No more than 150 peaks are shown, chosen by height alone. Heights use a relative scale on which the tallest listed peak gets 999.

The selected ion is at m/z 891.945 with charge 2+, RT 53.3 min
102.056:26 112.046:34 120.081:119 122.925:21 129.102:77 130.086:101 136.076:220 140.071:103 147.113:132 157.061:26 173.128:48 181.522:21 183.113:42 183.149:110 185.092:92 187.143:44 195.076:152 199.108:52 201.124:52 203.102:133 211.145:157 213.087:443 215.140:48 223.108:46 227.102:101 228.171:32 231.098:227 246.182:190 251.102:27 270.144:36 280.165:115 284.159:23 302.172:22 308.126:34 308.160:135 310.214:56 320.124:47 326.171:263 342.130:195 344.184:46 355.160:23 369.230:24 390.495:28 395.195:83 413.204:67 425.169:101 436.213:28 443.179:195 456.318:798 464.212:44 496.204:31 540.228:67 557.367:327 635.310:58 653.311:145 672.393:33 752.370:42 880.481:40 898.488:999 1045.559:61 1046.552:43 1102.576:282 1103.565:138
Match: ETLSSYGFPEDTPIVK
Match probability: 0.99
Molecular formula: C81H123N17O28 | Theoretical neutral mass: 1781.8723 Da | Intensity explained: 81% | Bond coverage: 10 of 15 | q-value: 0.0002 | Observed mass: 1781.875 Da | Order not shown by the fragments: E1-T2, S4-Y6, P9-E10, P13-I14
Ion assignments: 102.056: a(1), 120.081: imm F, 129.102: y(1)-H2O, 130.086: y(1)-NH3, 136.076: imm Y, 147.113: y(1), 173.128: int. LS-CO, 183.113: int. LS-H2O, 183.149: int. PI-CO, 187.143: int. TL-CO, 199.108: int. TP, 201.124: int. LS, 203.102: a(2), 211.145: int. PI, 213.087: b(2)-H2O, 215.140: int. TL, 223.108: int. SY-CO, 227.102: int. PE, 228.171: y(2)-H2O, 231.098: b(2), 246.182: y(2), 251.102: int. SY, 284.159: int. TLS-H2O, 302.172: int. TLS, 308.126: int. SYG, 310.214: int. PIV, 326.171: b(3)-H2O, 342.130: int. PED, 344.184: b(3), 413.204: b(4)-H2O, 443.179: int. PEDT, 456.318: y(4), 540.228: int. PEDTP, 557.367: y(5), 653.311: int. PEDTPI, 672.393: y(6), 880.481: y(8)-H2O, 898.488: y(8), 1045.559: y(9), 1102.576: y(10)

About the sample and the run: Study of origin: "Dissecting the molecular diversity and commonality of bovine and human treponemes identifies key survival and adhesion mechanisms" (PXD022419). Conditions of this sample: organism: Treponema pedis; material: cell pellet. For digestion, trypsin was used. Data were collected on Q Exactive.